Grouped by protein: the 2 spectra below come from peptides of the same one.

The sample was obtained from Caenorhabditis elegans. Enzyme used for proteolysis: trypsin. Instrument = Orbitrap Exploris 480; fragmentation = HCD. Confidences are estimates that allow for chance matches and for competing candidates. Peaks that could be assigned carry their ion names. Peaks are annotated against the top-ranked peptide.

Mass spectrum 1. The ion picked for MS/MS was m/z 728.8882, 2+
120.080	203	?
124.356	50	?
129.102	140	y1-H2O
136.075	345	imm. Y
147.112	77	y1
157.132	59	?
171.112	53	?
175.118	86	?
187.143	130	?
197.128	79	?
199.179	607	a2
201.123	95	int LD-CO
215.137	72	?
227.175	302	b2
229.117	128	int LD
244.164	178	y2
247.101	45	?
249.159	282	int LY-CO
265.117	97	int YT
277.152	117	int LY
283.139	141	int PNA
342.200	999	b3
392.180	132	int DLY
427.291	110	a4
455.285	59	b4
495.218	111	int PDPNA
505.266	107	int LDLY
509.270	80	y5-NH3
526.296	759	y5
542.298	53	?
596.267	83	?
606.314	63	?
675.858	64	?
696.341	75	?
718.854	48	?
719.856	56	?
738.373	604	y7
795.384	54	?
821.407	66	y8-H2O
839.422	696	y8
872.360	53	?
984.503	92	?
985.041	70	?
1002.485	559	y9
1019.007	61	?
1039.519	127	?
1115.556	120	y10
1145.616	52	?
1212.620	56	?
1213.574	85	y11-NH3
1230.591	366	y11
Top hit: LLDLYTPDPNAPK
Assignment confidence: 99%

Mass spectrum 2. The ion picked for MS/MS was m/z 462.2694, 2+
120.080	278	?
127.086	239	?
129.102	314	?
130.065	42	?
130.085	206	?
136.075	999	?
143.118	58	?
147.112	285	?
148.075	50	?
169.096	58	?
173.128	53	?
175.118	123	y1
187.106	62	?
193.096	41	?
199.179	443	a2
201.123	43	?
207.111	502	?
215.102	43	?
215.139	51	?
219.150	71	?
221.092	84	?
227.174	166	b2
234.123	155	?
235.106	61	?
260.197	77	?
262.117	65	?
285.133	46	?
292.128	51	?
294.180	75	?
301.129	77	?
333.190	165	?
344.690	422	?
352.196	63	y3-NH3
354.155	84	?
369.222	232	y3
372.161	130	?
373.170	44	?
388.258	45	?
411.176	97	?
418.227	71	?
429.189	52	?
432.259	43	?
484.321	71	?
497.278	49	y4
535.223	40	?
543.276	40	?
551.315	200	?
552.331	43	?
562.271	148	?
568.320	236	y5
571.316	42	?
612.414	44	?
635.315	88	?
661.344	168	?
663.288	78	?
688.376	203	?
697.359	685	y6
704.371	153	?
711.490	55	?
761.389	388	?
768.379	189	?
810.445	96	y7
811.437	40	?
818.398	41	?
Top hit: LLEAQPPR
Assignment confidence: 99%

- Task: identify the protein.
  INTegrator complex Subunit homolog (ints-8, H2KML7).

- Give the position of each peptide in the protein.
  LLEAQPPR (695-702), LLDLYTPDPNAPK (766-778).

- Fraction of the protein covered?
  Sequence coverage is 2% (21 of 977 residues).